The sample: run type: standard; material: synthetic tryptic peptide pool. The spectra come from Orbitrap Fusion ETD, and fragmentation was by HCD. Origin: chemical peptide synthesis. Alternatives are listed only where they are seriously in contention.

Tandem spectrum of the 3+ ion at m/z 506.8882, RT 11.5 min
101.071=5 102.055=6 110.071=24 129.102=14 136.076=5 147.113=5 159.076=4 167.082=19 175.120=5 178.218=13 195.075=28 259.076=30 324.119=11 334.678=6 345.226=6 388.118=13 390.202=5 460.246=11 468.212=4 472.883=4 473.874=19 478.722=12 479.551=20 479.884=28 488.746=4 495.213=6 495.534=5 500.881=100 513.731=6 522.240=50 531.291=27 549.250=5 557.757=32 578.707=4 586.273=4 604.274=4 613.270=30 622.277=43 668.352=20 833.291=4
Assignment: QM[Oxidation]EASC[Carbamidomethyl]QHADVAR - firm
Modifications: oxidation on M2 and carbamidomethylation on C6
Formula: C58H95N21O23S2
Error: +5.0 ppm
Matched intensity: 69%
Bond coverage: 9 of 12
Measured neutral mass: 1517.643 Da
Cleavage: one end was not made by the enzyme
Residues the ladder does not order: Q1-M2, C6-Q7, V11-A12
Peak identities: y1 175.120; y3 345.226; y4 460.246; y5 531.291; y6 668.352; y6(2+) 334.678; y8(2+) 478.722; y9(2+) 522.240; y10(2+) 557.757; y11(2+) 622.277; y9-NH3(2+) 513.731; y10-NH3(2+) 549.250; y11-H2O(2+) 613.270; b2-NH3 259.076; b3-NH3 388.118; b7-H2O 833.291; b10-H2O(2+) 578.707; a1 101.071; p-H2O(3+) 500.881; AS internal 159.076; imm E 102.055; imm H 110.071